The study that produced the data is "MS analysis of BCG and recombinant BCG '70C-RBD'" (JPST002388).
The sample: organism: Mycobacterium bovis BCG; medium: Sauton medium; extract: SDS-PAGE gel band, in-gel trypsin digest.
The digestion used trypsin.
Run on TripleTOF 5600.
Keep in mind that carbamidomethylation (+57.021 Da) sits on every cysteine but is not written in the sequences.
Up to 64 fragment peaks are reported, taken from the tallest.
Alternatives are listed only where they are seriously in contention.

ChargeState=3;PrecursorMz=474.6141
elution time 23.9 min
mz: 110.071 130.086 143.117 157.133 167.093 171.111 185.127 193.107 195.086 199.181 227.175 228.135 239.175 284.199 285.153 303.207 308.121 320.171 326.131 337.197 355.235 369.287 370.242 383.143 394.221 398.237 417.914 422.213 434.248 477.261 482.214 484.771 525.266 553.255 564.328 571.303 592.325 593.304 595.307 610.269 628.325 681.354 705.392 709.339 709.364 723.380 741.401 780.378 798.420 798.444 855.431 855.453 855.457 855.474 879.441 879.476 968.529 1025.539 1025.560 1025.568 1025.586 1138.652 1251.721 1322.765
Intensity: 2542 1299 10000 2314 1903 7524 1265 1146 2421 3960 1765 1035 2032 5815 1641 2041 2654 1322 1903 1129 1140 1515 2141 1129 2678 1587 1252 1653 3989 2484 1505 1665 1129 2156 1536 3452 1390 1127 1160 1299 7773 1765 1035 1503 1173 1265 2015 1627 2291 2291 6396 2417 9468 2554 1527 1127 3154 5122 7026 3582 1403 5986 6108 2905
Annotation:
  303.207 y3
  434.248 y4
  571.303 y5
  628.325 y6
  741.401 y7
  798.420 y8
  855.453 y9
  968.529 y10
  484.771 y10^2
  1025.560 y11
  1138.652 y12
  1251.721 y13
  417.914 y13^3
  1322.765 y14
  171.111 b2
  284.199 b3
  130.086 y1-17
  143.117 a2
  167.093 internal GH-28
  195.086 internal GH
  199.181 internal II-28
  227.175 internal II
  228.135 internal GLG
  326.131 internal GHM
  355.235 internal AIIG
  110.071 Imm-H
Matches:
* VAIIGLGGLGHMGVK (confident)
Modifications: none
Chemical formula: C64H112N18O16S
Calculated mass: 1420.8224 Da
Mass error: -1.4 ppm
Explained intensity: 54%
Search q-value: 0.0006
Stretches of unproven order: G13-K15